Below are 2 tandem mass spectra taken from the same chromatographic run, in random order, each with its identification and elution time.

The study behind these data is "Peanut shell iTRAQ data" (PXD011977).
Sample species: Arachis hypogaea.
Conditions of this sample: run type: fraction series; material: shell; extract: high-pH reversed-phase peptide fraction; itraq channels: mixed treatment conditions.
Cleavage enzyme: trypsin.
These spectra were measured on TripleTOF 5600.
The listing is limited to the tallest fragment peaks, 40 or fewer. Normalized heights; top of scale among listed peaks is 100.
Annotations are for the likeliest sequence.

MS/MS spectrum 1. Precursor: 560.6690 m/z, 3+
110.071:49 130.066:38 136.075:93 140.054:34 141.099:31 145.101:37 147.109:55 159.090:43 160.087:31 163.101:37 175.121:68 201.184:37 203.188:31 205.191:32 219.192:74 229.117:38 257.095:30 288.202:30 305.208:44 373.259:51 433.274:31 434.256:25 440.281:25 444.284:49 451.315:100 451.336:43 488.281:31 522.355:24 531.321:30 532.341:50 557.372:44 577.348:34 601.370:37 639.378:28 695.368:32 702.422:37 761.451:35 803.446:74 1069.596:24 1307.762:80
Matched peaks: y1 +R = 175.121, y3 +VV = 373.259, y4 +D = 488.281, y5 +L = 601.370, y6 +T = 702.422, y7 +T = 803.446, b9 = 1307.762, b2-NH3 = 557.372, b4-NH3 = 761.451, b7-H2O++ = 531.321
Potential peptides: {"[iTRAQ8plex]-RLFGVTTLDVVR": 0.99}
Eluted at 33.3 min

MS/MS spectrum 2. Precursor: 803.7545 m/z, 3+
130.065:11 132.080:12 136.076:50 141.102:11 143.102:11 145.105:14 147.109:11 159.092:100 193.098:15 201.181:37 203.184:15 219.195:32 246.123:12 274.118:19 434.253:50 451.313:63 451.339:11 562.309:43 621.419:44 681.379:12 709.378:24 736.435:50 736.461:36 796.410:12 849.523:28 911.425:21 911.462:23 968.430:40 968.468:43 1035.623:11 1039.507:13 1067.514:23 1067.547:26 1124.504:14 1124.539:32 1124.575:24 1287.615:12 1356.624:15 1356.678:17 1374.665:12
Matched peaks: y1 +K[iTRAQ8plex] = 451.313, y3 +GL = 621.419, y4 +D = 736.461, y5 +I = 849.523, y6 +W = 1035.623, b1 +[iTRAQ8plex]-E = 434.253, b2 +Q = 562.309, b3 +F = 709.378, b4 +S = 796.410, b5 +D = 911.425, b6 +G = 968.468, b7 +V = 1067.547, b8 +G = 1124.539, b9 +Y = 1287.615, b10 +S = 1374.665, b10-H2O = 1356.624, a3 = 681.379, internal SW-CO = 246.123, internal SW = 274.118, immonium Y = 136.076, immonium W = 159.092
Potential peptides: {"[iTRAQ8plex]-EQFSDGVGYSWIDGLK[iTRAQ8plex]": 0.99}
Eluted at 45.5 min